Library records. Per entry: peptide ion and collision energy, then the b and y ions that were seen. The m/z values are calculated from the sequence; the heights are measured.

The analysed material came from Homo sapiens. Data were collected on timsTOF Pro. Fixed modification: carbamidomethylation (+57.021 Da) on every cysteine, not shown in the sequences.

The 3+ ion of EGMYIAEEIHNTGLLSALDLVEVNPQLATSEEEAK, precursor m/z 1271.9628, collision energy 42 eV
347.193;48.9 "y3"
476.235;25.0 "y4"
594.259;54.5 "b5"
605.278;14.8 "y5"
665.296;12.5 "b6"
692.310;22.7 "y6"
723.322;50.0 "b13(2+)"
793.357;80.7 "y7"
836.406;58.0 "b15(2+)"
864.395;100.0 "y8"
923.382;12.5 "b8"
993.007;12.5 "y18(2+)"
1029.496;15.9 "b19(2+)"
1036.466;63.6 "b9"
1072.042;37.5 "y20(2+)"
1086.038;29.5 "b20(2+)"
1128.584;44.3 "y21(2+)"
1135.572;15.9 "b21(2+)"
1200.094;47.7 "b22(2+)"
1202.590;38.6 "y11"
1249.628;59.1 "b23(2+)"
1306.649;77.3 "b24(2+)"
1316.633;11.4 "y12"
1415.701;46.6 "y13"
1445.637;34.1 "b13"
1511.266;29.5 "b28(2+)"

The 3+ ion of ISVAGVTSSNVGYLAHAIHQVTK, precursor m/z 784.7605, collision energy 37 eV
248.160;49.1 "y2"
300.192;61.1 "b3"
347.229;34.7 "y3"
371.229;32.9 "b4"
428.250;32.9 "b5"
467.267;32.9 "y8(2+)"
475.287;27.5 "y4"
502.785;31.1 "y9(2+)"
527.319;27.0 "b6"
559.327;24.0 "y10(2+)"
612.346;32.9 "y5"
628.366;46.1 "b7"
669.370;24.5 "y12(2+)"
718.904;35.9 "y13(2+)"
725.430;31.7 "y6"
796.468;15.0 "y7"
814.426;18.6 "b17(2+)"
819.442;39.5 "y15(2+)"
862.958;52.1 "y16(2+)"
913.481;85.6 "y17(2+)"
916.473;15.0 "b10"
933.526;35.3 "y8"
963.016;26.3 "y18(2+)"
991.526;100.0 "y19(2+)"
1004.564;56.3 "y9"
1015.542;21.6 "b11"
1027.045;100.0 "y20(2+)"
1053.061;13.2 "b21(2+)"
1072.563;16.2 "b12"
1076.579;27.5 "y21(2+)"
1117.648;6.0 "y10"
1120.095;47.3 "y22(2+)"
1280.711;6.6 "y11"
1337.732;22.8 "y12"

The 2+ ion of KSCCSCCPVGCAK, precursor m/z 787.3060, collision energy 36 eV
218.150;31.5 "y2"
376.165;28.8 "b3"
378.181;43.4 "y3"
435.202;100.0 "y4"
534.270;22.8 "y5"
536.196;20.1 "b4"
623.228;9.6 "b5"
631.323;14.6 "y6"
783.258;5.0 "b6"
791.354;24.2 "y7"
943.289;10.5 "b7"
951.385;9.6 "y8"
1038.417;4.6 "y9"
1040.342;12.3 "b8"
1139.410;16.9 "b9"
1196.432;10.0 "b10"
1198.447;5.0 "y10"
1445.510;4.6 "y12"

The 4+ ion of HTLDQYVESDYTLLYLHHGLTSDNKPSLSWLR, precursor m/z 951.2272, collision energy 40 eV
352.198;22.7 "b3"
429.211;56.7 "b7(2+)"
429.745;73.2 "y7(2+)"
467.225;38.1 "b4"
493.733;26.8 "b8(2+)"
493.793;58.7 "y8(2+)"
537.249;39.2 "b9(2+)"
550.814;70.1 "y9(2+)"
561.314;12.4 "y4"
595.283;79.4 "b5"
676.294;11.3 "b11(2+)"
702.367;21.7 "y12(2+)"
726.818;55.7 "b12(2+)"
758.347;54.6 "b6"
761.430;45.4 "y6"
783.360;47.4 "b13(2+)"
787.420;49.5 "y14(2+)"
839.902;66.0 "b14(2+)"
855.950;10.3 "y15(2+)"
857.415;47.4 "b7"
858.483;85.5 "y7"
924.479;100.0 "y16(2+)"
981.021;27.8 "y17(2+)"
986.458;13.4 "b8"
1046.505;58.7 "b17(2+)"
1062.553;50.5 "y18(2+)"
1119.095;26.8 "y19(2+)"
1188.517;43.3 "b10"
1226.161;10.3 "y21(2+)"
1408.722;53.6 "y24(2+)"

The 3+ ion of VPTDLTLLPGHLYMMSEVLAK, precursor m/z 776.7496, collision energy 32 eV
218.150;48.1 "y2"
331.234;49.6 "y3"
413.203;53.4 "b4"
430.302;16.5 "y4"
526.287;24.1 "b5"
572.822;54.2 "b11(2+)"
592.806;38.4 "y10(2+)"
627.335;24.8 "b6"
629.364;60.9 "b12(2+)"
646.377;33.8 "y6"
661.336;47.4 "y11(2+)"
710.895;24.1 "b13(2+)"
738.373;99.3 "y13(2+)"
740.419;43.6 "b7"
777.417;100.0 "y7"
794.915;19.5 "y14(2+)"
851.457;42.1 "y15(2+)"
853.503;40.6 "b8"
901.981;20.3 "y16(2+)"
908.458;20.3 "y8"
958.523;10.5 "y17(2+)"
999.507;19.5 "b18(2+)"
1007.577;32.3 "b10"
1016.036;20.3 "y18(2+)"
1066.560;31.6 "y19(2+)"
1071.521;34.6 "y9"
1115.087;49.6 "y20(2+)"
1144.636;15.8 "b11"
1184.605;23.3 "y10"
1378.686;21.8 "y12"
1475.739;9.8 "y13"

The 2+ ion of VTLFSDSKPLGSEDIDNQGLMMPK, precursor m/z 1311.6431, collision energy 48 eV
244.166;85.2 "y2"
375.206;38.9 "y3"
506.247;68.5 "y4"
663.335;100.0 "b6"
676.352;18.5 "y6"
878.462;48.1 "b8"
918.454;18.5 "y8"

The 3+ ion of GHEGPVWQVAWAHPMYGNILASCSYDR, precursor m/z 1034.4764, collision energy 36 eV
290.146;100.0 "y2"
324.130;85.9 "b3"
728.349;26.9 "b13(2+)"
823.869;74.4 "y14(2+)"
858.341;26.9 "y7"
923.928;38.5 "b16(2+)"
971.425;12.8 "y8"
990.479;29.5 "b9"
1020.956;38.5 "y17(2+)"
1056.475;16.7 "y18(2+)"
1158.063;46.1 "b21(2+)"
1247.596;56.4 "b11"
1263.078;14.1 "y21(2+)"
1455.692;26.9 "b13"

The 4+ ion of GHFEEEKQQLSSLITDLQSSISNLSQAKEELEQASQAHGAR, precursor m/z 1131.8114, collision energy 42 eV
527.755;31.2 "y10(2+)"
613.794;100.0 "b10(2+)"
713.339;70.0 "y13(2+)"
726.364;60.0 "y7"
757.368;62.5 "b13(2+)"
797.401;48.8 "y8"
812.906;48.8 "y15(2+)"
813.910;13.7 "b14(2+)"
920.451;40.0 "y17(2+)"
1034.014;36.3 "y19(2+)"
1042.518;100.0 "b18(2+)"
1077.530;38.7 "y20(2+)"
1086.034;60.0 "b19(2+)"
1134.072;27.5 "y21(2+)"
1177.588;30.0 "y22(2+)"
1221.104;53.8 "y23(2+)"
1285.134;33.7 "y24(2+)"
1286.630;26.2 "b23(2+)"
1449.713;30.0 "y27(2+)"